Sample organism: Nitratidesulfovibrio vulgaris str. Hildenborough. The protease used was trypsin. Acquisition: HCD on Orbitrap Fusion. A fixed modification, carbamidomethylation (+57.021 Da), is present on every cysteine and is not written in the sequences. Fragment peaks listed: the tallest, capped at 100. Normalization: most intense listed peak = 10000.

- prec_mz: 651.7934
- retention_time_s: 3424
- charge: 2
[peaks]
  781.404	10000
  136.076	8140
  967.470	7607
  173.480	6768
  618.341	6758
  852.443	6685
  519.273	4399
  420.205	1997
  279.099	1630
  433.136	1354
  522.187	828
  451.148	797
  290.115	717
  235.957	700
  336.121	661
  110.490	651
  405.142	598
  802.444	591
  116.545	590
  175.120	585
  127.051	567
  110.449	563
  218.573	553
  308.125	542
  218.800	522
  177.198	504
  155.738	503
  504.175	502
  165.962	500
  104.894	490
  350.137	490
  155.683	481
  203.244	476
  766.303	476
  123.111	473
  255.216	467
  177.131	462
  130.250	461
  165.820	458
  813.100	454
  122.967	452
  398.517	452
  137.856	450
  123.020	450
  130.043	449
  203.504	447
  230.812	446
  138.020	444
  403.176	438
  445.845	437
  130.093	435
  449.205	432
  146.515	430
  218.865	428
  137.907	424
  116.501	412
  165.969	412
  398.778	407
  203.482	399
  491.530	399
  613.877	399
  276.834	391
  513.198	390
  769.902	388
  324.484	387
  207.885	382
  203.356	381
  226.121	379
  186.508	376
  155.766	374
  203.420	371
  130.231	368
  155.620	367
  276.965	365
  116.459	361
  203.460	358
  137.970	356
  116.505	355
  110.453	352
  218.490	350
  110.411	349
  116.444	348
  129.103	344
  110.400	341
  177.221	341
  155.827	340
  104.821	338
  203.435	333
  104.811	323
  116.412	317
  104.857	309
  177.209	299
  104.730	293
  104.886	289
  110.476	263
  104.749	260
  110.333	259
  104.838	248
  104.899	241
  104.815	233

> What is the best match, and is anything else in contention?
N(+0.98)GYDAYVVNMR
Confidence: 99%
Runners-up: none

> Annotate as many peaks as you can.
175.12: y1
420.21: y3
519.27: y4
618.34: y5
781.40: y6
852.44: y7
967.47: y8
336.12: b3
451.15: b4
522.19: b5
403.18: y3-17
433.14: b4-18
504.18: b5-18
766.30: b7-18
308.13: a3
279.10: int YD
350.14: int YDA
449.21: int DAYV
513.20: int YDAY
136.08: imm(Y)

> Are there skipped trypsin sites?
No, none.

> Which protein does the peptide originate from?
HD domain protein (DVU_2903, Q727F2), residues 18 to 28.